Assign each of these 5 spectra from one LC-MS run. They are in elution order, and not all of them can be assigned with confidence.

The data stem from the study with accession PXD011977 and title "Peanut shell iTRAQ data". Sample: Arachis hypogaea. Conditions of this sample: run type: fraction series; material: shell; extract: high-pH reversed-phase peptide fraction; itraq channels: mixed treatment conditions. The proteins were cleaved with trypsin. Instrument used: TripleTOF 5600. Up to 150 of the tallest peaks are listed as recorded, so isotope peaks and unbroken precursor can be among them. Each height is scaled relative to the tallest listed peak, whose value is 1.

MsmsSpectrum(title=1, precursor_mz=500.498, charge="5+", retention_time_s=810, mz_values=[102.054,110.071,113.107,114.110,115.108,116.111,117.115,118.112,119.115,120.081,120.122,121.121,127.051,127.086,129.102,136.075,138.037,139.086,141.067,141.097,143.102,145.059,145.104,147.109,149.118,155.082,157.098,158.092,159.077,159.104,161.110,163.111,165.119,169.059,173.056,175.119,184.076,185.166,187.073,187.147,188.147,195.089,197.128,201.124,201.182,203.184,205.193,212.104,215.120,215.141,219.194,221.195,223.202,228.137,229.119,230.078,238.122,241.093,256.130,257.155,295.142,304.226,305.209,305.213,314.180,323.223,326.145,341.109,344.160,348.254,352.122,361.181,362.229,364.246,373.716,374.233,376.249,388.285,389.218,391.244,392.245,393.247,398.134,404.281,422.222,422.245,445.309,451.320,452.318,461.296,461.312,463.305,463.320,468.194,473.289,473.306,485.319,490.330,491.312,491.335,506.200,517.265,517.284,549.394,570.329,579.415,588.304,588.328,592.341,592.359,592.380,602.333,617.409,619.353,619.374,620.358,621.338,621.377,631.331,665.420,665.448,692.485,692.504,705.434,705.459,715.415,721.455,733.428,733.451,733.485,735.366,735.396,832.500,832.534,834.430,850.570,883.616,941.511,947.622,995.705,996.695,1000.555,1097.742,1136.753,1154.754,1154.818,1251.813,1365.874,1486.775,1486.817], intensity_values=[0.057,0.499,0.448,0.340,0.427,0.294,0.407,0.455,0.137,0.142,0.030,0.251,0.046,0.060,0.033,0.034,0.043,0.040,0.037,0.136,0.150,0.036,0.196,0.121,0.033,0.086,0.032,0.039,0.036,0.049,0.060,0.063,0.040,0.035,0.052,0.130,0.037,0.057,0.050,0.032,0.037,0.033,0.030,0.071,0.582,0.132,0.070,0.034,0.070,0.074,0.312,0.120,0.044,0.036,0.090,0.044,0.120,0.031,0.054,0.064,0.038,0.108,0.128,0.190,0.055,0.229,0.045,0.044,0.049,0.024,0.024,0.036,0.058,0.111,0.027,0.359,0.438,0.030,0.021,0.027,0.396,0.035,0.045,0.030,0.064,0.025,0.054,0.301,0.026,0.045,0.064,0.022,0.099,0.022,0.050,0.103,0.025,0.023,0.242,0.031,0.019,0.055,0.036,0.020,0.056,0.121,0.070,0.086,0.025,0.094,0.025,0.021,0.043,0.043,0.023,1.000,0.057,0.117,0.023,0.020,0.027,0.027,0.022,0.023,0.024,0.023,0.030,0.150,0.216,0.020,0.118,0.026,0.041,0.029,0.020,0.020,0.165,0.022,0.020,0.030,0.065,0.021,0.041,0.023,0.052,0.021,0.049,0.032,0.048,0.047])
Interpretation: (+304.21)-SVEIVEGN(+0.98)GGPGTIK(+304.21)K(+304.21)
Match confidence: high
Share of listed intensity explained: 44%
Peak assignments: 102.05 [E immonium] | 113.11 [reporter] | 114.11 [reporter] | 115.11 [reporter] | 116.11 [reporter] | 117.12 [reporter] | 118.11 [reporter] | 119.12 [reporter] | 120.12 [reporter] | 121.12 [reporter] | 212.10 [int(GGP)] | 230.08 [int(GN(+0.98)G)] | 256.13 [int(PGT)] | 305.21 [intact tag] | 364.25 [a1] | 392.25 [b1] | 393.25 [b1 isotope] | 451.32 [y1] | 463.32 [a2] | 473.31 [b2-H2O] | 491.31 [b2] | 592.36 [a3] | 602.33 [b3-H2O] | 617.41 [y6-H2O²⁺] | 620.36 [b3] | 715.42 [b4-H2O] | 733.45 [b4] | 832.50 [b5] | 883.62 [y2] | 996.70 [y3] | 1000.56 [b7-H2O] | 1097.74 [y4] | 1136.75 [y5-H2O] | 1154.75 [y5] | 1251.81 [y6] | 1365.87 [y8]

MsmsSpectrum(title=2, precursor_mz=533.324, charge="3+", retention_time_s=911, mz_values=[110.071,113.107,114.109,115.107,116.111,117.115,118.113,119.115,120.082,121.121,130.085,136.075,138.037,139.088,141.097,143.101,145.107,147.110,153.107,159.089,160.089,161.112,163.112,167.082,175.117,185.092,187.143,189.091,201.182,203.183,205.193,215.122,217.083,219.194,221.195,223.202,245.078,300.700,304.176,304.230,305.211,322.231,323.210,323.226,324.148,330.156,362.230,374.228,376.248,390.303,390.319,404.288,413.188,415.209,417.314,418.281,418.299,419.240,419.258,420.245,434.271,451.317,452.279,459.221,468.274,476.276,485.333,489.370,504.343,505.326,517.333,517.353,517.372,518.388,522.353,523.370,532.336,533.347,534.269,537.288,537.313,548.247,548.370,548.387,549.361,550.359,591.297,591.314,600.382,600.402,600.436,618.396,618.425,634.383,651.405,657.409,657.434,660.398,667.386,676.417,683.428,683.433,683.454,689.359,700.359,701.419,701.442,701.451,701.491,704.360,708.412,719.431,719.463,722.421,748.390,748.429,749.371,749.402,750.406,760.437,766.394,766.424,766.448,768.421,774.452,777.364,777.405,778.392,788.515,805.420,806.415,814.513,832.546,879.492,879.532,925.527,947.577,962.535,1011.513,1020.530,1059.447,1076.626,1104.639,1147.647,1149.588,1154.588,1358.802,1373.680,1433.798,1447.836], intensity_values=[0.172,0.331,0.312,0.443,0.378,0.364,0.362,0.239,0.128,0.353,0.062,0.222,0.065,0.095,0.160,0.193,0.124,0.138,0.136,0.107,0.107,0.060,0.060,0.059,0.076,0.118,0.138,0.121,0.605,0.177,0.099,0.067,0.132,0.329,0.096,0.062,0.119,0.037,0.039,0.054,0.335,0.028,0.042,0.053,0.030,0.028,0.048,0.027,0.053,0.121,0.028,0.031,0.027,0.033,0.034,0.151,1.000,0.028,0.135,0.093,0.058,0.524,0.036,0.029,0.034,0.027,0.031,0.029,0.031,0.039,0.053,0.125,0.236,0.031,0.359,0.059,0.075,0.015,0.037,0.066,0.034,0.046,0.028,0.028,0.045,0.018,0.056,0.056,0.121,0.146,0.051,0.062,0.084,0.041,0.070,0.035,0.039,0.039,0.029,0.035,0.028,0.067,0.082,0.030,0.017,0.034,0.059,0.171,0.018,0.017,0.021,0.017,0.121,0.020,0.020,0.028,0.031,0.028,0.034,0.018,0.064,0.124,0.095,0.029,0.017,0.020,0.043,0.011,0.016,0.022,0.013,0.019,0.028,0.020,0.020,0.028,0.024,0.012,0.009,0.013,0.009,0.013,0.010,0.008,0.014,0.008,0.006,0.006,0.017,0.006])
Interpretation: (+304.21)-IVTTLN(+0.98)EAK(+304.21)
Match confidence: very high
Share of listed intensity explained: 46%
Peak assignments: 113.11 [reporter] | 114.11 [reporter] | 115.11 [reporter] | 116.11 [reporter] | 117.12 [reporter] | 118.11 [reporter] | 119.12 [reporter] | 121.12 [reporter] | 305.21 [intact tag] | 390.30 [a1] | 418.30 [b1] | 451.32 [y1] | 489.37 [a2] | 504.34 [y2-H2O] | 505.33 [y2-NH3] | 517.37 [b2] | 522.35 [y2] | 600.40 [b3-H2O] | 618.43 [b3] | 634.38 [y3-NH3] | 651.41 [y3] | 701.45 [b4-H2O] | 719.46 [b4] | 748.43 [y4-H2O] | 749.40 [y4-NH3] | 766.42 [y4] | 832.55 [b5] | 947.58 [b6] | 962.54 [y6-H2O] | 1076.63 [b7] | 1147.65 [b8]

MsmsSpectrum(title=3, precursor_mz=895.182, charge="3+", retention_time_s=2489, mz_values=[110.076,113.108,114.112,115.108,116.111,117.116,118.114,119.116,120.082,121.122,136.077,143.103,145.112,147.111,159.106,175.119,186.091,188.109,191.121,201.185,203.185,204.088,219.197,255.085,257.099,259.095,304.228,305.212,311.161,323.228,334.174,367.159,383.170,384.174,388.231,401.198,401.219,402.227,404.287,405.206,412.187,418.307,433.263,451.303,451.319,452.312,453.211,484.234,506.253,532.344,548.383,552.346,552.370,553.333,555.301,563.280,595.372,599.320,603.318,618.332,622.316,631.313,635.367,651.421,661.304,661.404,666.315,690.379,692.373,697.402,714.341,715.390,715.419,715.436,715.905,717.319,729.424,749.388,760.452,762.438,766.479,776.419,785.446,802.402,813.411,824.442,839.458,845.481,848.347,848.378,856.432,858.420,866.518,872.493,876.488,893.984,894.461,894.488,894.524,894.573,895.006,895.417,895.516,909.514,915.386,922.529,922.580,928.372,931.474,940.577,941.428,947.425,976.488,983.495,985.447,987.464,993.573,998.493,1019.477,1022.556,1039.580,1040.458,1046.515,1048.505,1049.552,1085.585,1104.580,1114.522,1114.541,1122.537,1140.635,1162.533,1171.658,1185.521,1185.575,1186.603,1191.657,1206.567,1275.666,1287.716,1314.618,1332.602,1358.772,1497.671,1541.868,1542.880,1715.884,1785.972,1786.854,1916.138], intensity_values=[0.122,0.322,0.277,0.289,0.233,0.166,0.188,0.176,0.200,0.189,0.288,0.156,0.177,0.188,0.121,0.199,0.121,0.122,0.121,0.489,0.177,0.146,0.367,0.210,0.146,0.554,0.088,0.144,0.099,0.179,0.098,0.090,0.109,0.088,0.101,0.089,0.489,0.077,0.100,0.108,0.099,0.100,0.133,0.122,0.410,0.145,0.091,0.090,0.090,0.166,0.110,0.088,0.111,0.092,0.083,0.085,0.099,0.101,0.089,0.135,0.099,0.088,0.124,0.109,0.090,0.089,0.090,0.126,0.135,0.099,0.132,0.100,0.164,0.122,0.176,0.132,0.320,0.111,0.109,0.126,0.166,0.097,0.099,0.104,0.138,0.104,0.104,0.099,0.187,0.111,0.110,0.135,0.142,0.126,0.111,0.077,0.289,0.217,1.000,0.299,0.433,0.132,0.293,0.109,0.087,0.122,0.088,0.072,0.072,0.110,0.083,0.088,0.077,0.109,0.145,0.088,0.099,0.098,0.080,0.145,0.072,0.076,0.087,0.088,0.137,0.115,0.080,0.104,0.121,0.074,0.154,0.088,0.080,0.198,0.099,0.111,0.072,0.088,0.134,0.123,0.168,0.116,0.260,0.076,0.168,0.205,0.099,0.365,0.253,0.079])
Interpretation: no peptide assigned

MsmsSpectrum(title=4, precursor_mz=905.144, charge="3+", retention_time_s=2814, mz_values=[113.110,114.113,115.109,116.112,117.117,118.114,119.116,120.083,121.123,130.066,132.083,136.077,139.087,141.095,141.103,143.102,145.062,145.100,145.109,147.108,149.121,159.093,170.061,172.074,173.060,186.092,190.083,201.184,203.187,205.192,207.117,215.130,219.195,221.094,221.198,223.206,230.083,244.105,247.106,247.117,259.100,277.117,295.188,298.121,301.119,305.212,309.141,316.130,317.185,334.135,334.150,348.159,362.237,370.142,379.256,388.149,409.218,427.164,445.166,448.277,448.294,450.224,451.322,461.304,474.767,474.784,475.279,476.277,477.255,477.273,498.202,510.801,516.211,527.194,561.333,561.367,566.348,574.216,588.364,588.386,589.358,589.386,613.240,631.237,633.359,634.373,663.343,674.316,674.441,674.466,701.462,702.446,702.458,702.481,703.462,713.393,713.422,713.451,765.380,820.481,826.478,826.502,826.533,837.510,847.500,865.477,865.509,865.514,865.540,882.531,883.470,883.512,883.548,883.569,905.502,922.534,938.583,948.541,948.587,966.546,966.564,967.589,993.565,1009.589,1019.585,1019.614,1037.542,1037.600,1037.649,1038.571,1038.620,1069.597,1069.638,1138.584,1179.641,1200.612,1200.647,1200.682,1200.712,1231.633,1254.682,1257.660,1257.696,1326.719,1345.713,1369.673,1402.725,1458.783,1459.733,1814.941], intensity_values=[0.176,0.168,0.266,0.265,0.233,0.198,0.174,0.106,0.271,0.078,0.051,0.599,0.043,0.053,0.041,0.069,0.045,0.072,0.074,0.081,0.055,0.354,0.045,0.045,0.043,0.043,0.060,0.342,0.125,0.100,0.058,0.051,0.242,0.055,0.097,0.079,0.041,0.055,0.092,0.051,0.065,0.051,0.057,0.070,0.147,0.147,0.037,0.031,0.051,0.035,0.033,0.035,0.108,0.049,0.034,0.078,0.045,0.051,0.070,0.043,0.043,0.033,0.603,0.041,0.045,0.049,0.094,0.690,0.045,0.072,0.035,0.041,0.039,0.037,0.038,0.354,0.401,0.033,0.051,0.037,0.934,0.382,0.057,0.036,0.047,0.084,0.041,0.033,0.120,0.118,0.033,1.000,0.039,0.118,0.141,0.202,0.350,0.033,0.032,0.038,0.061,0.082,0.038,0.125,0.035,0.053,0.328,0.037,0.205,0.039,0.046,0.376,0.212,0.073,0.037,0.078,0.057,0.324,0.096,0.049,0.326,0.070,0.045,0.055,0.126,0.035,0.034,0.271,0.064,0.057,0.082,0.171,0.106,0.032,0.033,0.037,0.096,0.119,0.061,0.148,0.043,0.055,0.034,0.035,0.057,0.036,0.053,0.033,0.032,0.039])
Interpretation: (+304.21)-GNLLYTAYGSN(+0.98)GQWGLFDK(+304.21)
Match confidence: moderate
Also possible: (+304.21)-GNLLYTAYGSNGQWGLFDK(+304.21) isolated at M+1 (very low)
The extra dalton could be deamidation or an isotope peak.
Peak assignments, taking the likeliest candidate: 113.11 [reporter] | 114.11 [reporter] | 115.11 [reporter] | 116.11 [reporter] | 117.12 [reporter] | 118.11 [reporter] | 119.12 [reporter] | 136.08 [Y immonium] | 145.06 [int(GS)] | 159.09 [W immonium] | 221.09 [int(YG)] | 305.21 [intact tag] | 362.24 [b1] | 388.15 [int(SN(+0.98)GQ)] | 448.28 [a2] | 451.32 [y1] | 476.28 [b2] | 561.37 [a3] | 566.35 [y2] | 589.36 [b3] | 702.45 [b4] | 713.42 [y3] | 826.50 [y4] | 837.51 [a5] | 847.50 [b5-H2O] | 865.51 [b5] | 883.51 [y5] | 948.54 [b6-H2O] | 966.56 [b6] | 1019.59 [b7-H2O] | 1037.60 [b7] | 1069.60 [y6] | 1179.64 [y7-H2O] | 1200.65 [b8] | 1254.68 [y8] | 1257.66 [b9] | 1326.72 [b10-H2O] | 1459.73 [b11]

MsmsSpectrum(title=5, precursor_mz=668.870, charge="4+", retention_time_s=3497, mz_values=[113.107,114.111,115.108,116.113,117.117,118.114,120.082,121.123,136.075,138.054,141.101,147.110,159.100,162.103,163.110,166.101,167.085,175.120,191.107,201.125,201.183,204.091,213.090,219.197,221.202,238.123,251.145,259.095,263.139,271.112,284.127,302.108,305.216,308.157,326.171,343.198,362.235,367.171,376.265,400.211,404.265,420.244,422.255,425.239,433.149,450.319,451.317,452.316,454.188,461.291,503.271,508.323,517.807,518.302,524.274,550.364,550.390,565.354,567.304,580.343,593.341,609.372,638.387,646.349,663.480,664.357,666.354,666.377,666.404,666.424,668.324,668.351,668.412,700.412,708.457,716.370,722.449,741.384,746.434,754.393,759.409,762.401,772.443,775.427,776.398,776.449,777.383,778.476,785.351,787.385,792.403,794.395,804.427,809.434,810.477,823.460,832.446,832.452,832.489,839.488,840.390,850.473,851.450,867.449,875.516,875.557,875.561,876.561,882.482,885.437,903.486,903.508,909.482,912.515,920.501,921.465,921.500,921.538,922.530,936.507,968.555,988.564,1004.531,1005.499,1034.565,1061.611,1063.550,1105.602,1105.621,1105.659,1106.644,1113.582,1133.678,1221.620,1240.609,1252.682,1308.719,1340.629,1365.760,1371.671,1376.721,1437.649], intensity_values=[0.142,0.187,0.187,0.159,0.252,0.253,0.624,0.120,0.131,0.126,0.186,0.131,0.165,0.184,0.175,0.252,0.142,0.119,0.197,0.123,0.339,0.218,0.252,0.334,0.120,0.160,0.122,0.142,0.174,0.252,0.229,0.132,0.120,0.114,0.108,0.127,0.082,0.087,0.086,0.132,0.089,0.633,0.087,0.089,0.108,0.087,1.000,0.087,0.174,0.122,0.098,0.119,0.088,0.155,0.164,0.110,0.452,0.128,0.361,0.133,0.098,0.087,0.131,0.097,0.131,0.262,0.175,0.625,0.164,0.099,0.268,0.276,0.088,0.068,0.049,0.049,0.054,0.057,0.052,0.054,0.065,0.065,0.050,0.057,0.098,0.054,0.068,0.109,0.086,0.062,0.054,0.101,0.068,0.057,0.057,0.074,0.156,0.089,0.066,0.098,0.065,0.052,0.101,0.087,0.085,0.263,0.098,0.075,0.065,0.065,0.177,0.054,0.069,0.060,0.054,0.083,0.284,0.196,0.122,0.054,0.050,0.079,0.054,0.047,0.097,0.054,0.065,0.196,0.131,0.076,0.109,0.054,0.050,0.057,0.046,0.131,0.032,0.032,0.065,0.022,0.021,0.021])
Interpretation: (+304.21)-DFVPSALAFLMN(+0.98)GEPDIVK(+304.21)
Match confidence: moderate
Also possible: (+304.21)-DFVPSALAFLMNGEPDIVK(+304.21) isolated at M+1 (very low)
The extra dalton could be deamidation or an isotope peak.
Peak assignments, taking the likeliest candidate: 113.11 [reporter] | 114.11 [reporter] | 115.11 [reporter] | 116.11 [reporter] | 117.12 [reporter] | 118.11 [reporter] | 121.12 [reporter] | 305.22 [intact tag] | 326.17 [int(PDI)] | 343.20 [int(SALA)] | 420.24 [b1] | 425.24 [int(PDIV)] | 451.32 [y1] | 452.32 [y1 isotope] | 550.39 [y2] | 567.30 [b2] | 638.39 [a3] | 663.48 [y3] | 664.36 [prec-H2O⁴⁺] | 666.38 [b3] | 775.43 [y11-H2O²⁺] | 832.45 [b5-H2O] | 850.47 [b5] | 875.56 [y5] | 876.56 [y5 isotope] | 903.49 [b6-H2O] | 921.50 [b6] | 1034.57 [b7] | 1061.61 [y7] | 1105.62 [b8] | 1252.68 [b9] | 1365.76 [b10]